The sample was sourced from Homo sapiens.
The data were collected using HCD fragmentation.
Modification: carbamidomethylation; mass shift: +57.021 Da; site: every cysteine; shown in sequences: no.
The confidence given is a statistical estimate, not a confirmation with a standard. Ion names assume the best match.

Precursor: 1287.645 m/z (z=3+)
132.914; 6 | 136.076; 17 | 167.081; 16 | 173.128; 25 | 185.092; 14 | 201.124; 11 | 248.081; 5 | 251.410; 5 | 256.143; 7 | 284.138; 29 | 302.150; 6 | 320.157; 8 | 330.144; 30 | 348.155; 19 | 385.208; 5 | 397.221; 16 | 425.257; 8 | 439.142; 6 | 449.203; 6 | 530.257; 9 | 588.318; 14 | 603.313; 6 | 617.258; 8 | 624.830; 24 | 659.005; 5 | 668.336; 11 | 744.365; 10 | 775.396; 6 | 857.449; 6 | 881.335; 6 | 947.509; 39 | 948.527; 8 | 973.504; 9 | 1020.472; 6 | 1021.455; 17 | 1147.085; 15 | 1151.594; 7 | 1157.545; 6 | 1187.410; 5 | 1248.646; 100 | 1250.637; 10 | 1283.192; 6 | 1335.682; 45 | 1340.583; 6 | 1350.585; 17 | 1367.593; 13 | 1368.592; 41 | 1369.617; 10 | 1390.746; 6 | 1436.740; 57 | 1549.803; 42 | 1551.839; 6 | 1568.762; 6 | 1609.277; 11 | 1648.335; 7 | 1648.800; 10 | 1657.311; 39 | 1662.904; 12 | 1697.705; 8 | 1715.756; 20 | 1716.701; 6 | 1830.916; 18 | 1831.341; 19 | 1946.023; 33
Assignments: y3 425.257; y4 588.318; y7 947.509; y9 1151.594; y10 1248.646; y10^2 624.830; y11 1335.682; y11^2 668.336; y12 1436.740; y13 1549.803; y13^2 775.396; y14 1662.904; y16 1946.023; y16^2 973.504; y19^2 1147.085; y29^2 1657.311; y32^2 1830.916; b2 201.124; b4 385.208; y29-H2O^2 1648.335; y29-NH3^2 1648.800; b5-H2O 530.257; a2 173.128; int. PS-H2O 167.081; int. PS 185.092; int. PW-CO 256.143; int. PW 284.138; int. PGF 302.150; int. PSY-H2O 330.144; int. PSY 348.155; int. PWI 397.221; int. PSYPGN[Deamidated] 617.258; int. PSYPWI 744.365; immonium Y 136.076
ID: TVPSYPGN[Deamidated]TYTDTGLPSYPWILTSPGFPYVYHIR (low); or TVPSYPGNTYTDTGLPSYPWILTSPGFPYVYHIR picked at isotope +1 (very low)
Deamidation and a 13C precursor both add about 1 Da.
Protein: Proline-rich protein 27 (PRR27, Q6MZM9) | Protein positions: 58-91 | Protein's organism: Homo sapiens | Neutral mass: 3859.913 Da